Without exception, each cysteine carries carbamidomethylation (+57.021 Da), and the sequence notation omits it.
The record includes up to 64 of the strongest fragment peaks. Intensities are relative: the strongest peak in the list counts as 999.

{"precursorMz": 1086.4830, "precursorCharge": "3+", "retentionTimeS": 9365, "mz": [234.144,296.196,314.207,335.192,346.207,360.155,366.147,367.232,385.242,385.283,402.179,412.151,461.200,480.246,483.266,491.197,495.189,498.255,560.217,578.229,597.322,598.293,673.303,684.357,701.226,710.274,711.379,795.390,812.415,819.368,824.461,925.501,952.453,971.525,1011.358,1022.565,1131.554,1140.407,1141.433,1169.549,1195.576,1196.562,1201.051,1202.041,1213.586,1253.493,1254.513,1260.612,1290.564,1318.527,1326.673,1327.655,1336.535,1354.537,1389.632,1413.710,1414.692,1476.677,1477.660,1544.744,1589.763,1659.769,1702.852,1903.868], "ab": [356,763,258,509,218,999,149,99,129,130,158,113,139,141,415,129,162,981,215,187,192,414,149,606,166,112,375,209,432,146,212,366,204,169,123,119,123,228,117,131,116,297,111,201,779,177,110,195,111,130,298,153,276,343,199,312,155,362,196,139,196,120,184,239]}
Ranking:
1) AM[Oxidation]FESQGEDELTPFDMSIQCIQSVYTSK	99%
PTMs: oxidation on M2; Precursor error: +0.7 ppm; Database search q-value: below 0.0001; From protein: X-ray repair cross-complementing protein 6 (Xrcc6, P23475); Species: Mus musculus; Observed mass: 3256.427 Da
Matched peaks: [(234.144, "y2"), (335.192, "y3"), (360.155, "int PFD"), (366.147, "b3"), (402.179, "int IQC"), (461.200, "int TPFD"), (480.246, "y4-H2O"), (491.197, "int PFDM"), (495.189, "b4"), (498.255, "y4"), (578.229, "int PFDMS"), (597.322, "y5"), (598.293, "y10-H2O++"), (684.357, "y6"), (710.274, "b6"), (795.390, "y7-NH3"), (812.415, "y7"), (925.501, "y8"), (952.453, "y16++"), (1011.358, "b9"), (1140.407, "b10"), (1195.576, "y10-H2O"), (1196.562, "y10-NH3"), (1213.586, "y10"), (1253.493, "b11"), (1326.673, "y11"), (1336.535, "b12-H2O"), (1354.537, "b12"), (1413.710, "y12"), (1544.744, "y13"), (1659.769, "y14"), (1903.868, "y16")]

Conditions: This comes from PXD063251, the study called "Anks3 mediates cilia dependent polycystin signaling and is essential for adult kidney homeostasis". The material is from Mus musculus. Digest: trypsin. The spectra were recorded on Q Exactive Plus.